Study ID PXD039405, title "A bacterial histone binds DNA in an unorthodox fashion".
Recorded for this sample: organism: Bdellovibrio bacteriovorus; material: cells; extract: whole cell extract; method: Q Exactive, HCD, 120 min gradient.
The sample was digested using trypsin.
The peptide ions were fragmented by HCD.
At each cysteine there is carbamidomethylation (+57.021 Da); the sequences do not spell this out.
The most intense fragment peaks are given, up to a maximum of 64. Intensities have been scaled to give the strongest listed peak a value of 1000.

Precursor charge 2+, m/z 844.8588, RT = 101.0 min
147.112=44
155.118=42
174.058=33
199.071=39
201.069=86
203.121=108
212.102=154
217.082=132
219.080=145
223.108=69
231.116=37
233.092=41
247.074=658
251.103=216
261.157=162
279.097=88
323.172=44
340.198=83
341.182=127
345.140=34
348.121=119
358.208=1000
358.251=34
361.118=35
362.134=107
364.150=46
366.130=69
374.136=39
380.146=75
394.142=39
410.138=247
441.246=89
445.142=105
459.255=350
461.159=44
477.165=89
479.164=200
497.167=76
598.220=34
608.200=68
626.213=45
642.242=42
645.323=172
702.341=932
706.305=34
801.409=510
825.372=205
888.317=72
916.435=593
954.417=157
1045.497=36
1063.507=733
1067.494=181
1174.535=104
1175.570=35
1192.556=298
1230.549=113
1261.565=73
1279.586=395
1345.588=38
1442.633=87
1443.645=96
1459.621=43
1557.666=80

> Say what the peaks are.
358.21 (y3+), 702.34 (y7+), 1063.51 (y10+), 247.07 (b2+), 916.44 (y9+), 801.41 (y8+), 1279.59 (y12+), 459.26 (y4+), 1192.56 (y11+), 410.14 (b3+), 251.10 (internal YS), 479.16 (b4-H2O+), 645.32 (y6+), 261.16 (y2+), 212.10 (internal PN), 219.08 (a2+), 217.08 (internal SE), 341.18 (y3-NH3+), 348.12 (internal DYS-H2O), 362.13 (internal YSE-H2O), 1174.54 (y11-H2O+), 1443.65 (y13+ 13C), 441.25 (y4-H2O+), 279.10 (internal DY), 1442.63 (y13+), 340.20 (y3-H2O+), 1557.67 (y14+), 497.17 (b4+), 380.15 (internal YSE), 1261.57 (y12-H2O+), 888.32 (b7+), 223.11 (internal YS-CO), 366.13 (internal DYS), 608.20 (b5-H2O+), 364.15 (internal SEF), 626.21 (b5+), 147.11 (y1+), 233.09 (internal YS-H2O), 199.07 (internal SE-H2O), 1045.50 (y10-H2O+), 345.14 (internal GGET), 598.22 (a5+)

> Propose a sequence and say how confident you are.
1) MDYSEFDVGGETPNK - 99%
Probably co-isolated: VMNDYLEGSYDEVR [z=2] - 231.12 (b2+), 825.37 (y7+), 954.42 (y8+), 1067.49 (y9+), 1345.59 (y11+)